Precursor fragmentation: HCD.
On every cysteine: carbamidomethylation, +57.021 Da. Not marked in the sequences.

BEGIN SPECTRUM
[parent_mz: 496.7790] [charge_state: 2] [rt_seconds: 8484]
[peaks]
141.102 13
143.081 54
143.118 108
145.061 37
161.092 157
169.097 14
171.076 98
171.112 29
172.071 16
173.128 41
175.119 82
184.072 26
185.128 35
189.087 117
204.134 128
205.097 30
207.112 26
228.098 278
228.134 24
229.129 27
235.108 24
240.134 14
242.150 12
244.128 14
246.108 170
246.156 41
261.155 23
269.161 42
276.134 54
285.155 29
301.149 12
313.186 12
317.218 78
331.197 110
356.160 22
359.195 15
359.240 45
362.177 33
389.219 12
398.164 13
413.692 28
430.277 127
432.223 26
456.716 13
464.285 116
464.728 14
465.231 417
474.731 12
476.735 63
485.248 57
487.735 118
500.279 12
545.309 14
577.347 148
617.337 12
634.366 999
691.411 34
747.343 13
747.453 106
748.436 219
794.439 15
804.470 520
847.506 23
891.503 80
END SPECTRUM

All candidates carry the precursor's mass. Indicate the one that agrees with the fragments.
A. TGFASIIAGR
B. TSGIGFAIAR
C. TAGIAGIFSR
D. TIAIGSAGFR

TSGIGFAIAR, listed as B. Matches (b and y ions) = 2 for A, 12 for B, 2 for C and 2 for D.

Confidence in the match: 99%
Labelled peaks: 175.119 is y_1 | 246.156 is y_2 | 359.240 is y_3 | 430.277 is y_4 | 577.347 is y_5 | 634.366 is y_6 | 747.453 is y_7 | 804.470 is y_8 | 891.503 is y_9 | 189.087 is b_2 | 246.108 is b_3 | 359.195 is b_4 | 229.129 is y_2-NH3 | 617.337 is y_6-NH3 | 171.076 is b_2-H2O | 228.098 is b_3-H2O | 161.092 is a_2 | 331.197 is a_4 | 143.118 is GI-CO internal | 145.061 is SG internal | 171.112 is GI internal | 185.128 is AI internal | 205.097 is GF internal | 228.134 is GIG internal | 276.134 is GFA internal | 389.219 is IGFA internal